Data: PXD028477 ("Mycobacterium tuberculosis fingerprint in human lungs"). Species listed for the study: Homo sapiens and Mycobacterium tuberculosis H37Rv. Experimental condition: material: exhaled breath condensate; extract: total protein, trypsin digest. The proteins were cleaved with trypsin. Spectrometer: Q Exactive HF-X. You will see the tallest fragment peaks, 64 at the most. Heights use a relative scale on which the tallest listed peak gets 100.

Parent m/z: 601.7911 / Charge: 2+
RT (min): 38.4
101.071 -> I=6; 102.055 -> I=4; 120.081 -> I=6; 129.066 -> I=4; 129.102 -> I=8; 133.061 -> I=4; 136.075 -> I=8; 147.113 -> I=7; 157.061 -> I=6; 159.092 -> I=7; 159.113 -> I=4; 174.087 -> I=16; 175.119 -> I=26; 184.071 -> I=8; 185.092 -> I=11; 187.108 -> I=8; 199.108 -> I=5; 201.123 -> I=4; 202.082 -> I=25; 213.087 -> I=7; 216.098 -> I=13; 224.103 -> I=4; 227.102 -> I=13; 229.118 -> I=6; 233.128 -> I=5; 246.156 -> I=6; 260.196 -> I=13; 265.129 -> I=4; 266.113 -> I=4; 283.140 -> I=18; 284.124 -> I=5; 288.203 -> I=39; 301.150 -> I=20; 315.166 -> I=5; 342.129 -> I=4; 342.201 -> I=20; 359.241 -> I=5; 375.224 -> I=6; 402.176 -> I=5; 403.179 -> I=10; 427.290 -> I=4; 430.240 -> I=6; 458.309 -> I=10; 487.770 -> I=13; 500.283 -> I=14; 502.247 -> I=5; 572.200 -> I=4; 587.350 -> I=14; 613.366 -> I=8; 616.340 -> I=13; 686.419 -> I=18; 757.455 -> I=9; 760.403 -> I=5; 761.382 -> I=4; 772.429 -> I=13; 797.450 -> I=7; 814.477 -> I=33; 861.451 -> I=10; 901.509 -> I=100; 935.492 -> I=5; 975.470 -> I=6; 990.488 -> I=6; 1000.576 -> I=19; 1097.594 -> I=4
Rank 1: DPETM[Oxidation]IPDIR
Match confidence: confident, 99%
Mods: oxidation on M5
Calculated monoisotopic mass: 1201.5649 Da
Precursor mass error: +2.3 ppm
Explained intensity: 20%
Backbone bonds with an ion: 7 of 9
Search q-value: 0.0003
Ions assigned:
101.071 -> I=6 = none; 102.055 -> I=4 = Imm-E; 120.081 -> I=6 = none; 129.066 -> I=4 = none; 129.102 -> I=8 = none; 133.061 -> I=4 = none; 136.075 -> I=8 = none; 147.113 -> I=7 = none; 157.061 -> I=6 = none; 159.092 -> I=7 = none; 159.113 -> I=4 = none; 174.087 -> I=16 = none; 175.119 -> I=26 = y1; 184.071 -> I=8 = none; 185.092 -> I=11 = a2; 187.108 -> I=8 = none; 199.108 -> I=5 = none; 201.123 -> I=4 = none; 202.082 -> I=25 = none; 213.087 -> I=7 = b2; 216.098 -> I=13 = none; 224.103 -> I=4 = none; 227.102 -> I=13 = none; 229.118 -> I=6 = none; 233.128 -> I=5 = none; 246.156 -> I=6 = none; 260.196 -> I=13 = none; 265.129 -> I=4 = none; 266.113 -> I=4 = none; 283.140 -> I=18 = none; 284.124 -> I=5 = none; 288.203 -> I=39 = y2; 301.150 -> I=20 = none; 315.166 -> I=5 = none; 342.129 -> I=4 = b3; 342.201 -> I=20 = none; 359.241 -> I=5 = none; 375.224 -> I=6 = none; 402.176 -> I=5 = none; 403.179 -> I=10 = none; 427.290 -> I=4 = none; 430.240 -> I=6 = none; 458.309 -> I=10 = none; 487.770 -> I=13 = none; 500.283 -> I=14 = y4; 502.247 -> I=5 = none; 572.200 -> I=4 = b5-H2O; 587.350 -> I=14 = none; 613.366 -> I=8 = y5; 616.340 -> I=13 = none; 686.419 -> I=18 = none; 757.455 -> I=9 = none; 760.403 -> I=5 = y6; 761.382 -> I=4 = none; 772.429 -> I=13 = none; 797.450 -> I=7 = y7-CH4SO; 814.477 -> I=33 = none; 861.451 -> I=10 = y7; 901.509 -> I=100 = none; 935.492 -> I=5 = none; 975.470 -> I=6 = none; 990.488 -> I=6 = y8; 1000.576 -> I=19 = none; 1097.594 -> I=4 = none
Likely also present: NSVSGAVEVLAR, charge 2, m/z 601.33; its peaks: b2 = 202.082; y2 = 246.156; b3 = 301.150; y3 = 359.241; y4 = 458.309; y5 = 587.350; y6 = 686.419; y7 = 757.455; y8 = 814.477; y9 = 901.509; y10 = 1000.576